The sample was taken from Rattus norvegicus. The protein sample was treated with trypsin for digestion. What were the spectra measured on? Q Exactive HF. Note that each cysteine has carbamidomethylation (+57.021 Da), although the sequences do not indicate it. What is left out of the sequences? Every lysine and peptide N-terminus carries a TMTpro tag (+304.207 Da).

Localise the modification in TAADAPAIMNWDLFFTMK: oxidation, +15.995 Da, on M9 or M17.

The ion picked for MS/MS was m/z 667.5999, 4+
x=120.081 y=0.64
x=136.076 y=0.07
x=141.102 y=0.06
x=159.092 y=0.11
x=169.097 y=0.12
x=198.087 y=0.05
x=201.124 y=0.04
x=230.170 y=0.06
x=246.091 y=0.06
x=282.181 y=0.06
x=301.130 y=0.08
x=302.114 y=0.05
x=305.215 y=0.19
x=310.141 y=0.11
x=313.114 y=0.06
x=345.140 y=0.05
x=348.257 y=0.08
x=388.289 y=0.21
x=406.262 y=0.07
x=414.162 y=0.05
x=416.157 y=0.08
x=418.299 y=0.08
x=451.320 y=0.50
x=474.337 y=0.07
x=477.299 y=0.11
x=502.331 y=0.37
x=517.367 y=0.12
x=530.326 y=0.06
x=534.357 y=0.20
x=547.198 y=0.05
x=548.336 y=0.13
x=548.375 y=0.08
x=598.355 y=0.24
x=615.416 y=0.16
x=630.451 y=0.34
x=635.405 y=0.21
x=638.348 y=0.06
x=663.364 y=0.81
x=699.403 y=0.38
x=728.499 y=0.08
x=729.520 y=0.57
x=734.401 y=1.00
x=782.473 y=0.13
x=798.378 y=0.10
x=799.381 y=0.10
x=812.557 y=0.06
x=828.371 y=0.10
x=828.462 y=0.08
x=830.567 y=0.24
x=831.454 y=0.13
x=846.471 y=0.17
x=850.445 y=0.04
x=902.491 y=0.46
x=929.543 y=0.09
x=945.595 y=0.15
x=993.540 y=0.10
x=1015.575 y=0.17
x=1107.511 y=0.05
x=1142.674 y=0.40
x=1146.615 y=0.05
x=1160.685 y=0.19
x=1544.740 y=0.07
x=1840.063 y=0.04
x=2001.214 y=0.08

Assigned site M17: TAADAPAIMNWDLFFTM(+15.99)K. When tested against y2 at 598.355, y3 at 699.403 and y4 at 846.471, the placement at M17 holds and the placement at M9 does not.

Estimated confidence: confident
Identified fragments: 451.320 y1; 598.355 y2; 699.403 y3; 846.471 y4; 993.540 y5; 406.262 b1; 477.299 b2; 548.336 b3; 663.364 b4; 734.401 b5; 831.454 b6; 902.491 b7; 1015.575 b8; 1146.615 b9; 534.357 y2-CH4SO; 635.405 y3-CH4SO; 782.473 y4-CH4SO; 828.462 y4-H2O; 929.543 y5-CH4SO; 530.326 b3-H2O; 1544.740 b12-NH3; 141.102 int AP-CO; 169.097 int AP; 246.091 int MN; 282.181 int PAI; 301.130 int NW; 302.114 int WD; 416.157 int NWD; 547.198 int MNWD; 120.081 imm(F); 159.092 imm(W); 305.215 cleaved tag